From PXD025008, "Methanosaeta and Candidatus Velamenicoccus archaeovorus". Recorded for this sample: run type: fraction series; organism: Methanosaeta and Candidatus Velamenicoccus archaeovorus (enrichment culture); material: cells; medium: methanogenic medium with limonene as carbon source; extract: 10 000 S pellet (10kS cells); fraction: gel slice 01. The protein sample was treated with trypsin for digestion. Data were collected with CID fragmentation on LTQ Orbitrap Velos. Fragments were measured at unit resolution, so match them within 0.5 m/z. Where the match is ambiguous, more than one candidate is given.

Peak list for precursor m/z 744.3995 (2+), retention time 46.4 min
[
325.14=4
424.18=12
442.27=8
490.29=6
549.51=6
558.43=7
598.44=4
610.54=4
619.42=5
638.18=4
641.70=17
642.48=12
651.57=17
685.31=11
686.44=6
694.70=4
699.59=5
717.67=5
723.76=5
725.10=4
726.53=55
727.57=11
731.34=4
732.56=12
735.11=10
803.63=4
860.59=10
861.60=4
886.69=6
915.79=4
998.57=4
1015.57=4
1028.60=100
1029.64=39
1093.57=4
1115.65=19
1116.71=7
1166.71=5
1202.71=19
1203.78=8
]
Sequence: VSVSSPAGALELETK
Est. probability: 0.99
Mass error: -2.3 ppm
Bonds covered: 9 of 14
Measured neutral mass: 1486.784 Da
Peak annotations:
m/z 1028.60: y(10)+
m/z 1029.64: y(10)+ iso1
m/z 1115.65: y(11)+
m/z 1202.71: y(12)+
m/z 651.57: y(13)++
m/z 732.56: y(6)+
m/z 685.31: b(8)+
m/z 860.59: y(8)+
m/z 1203.78: y(12)+ iso1
m/z 442.27: b(5)-H2O+
m/z 1116.71: y(11)+ iso1
m/z 558.43: y(11)++
m/z 490.29: y(4)+
m/z 686.44: b(8)+ iso1
m/z 619.42: y(5)+
m/z 803.63: y(7)+
m/z 861.60: y(8)+ iso1
m/z 998.57: b(11)+
m/z 1093.57: b(12)-H2O+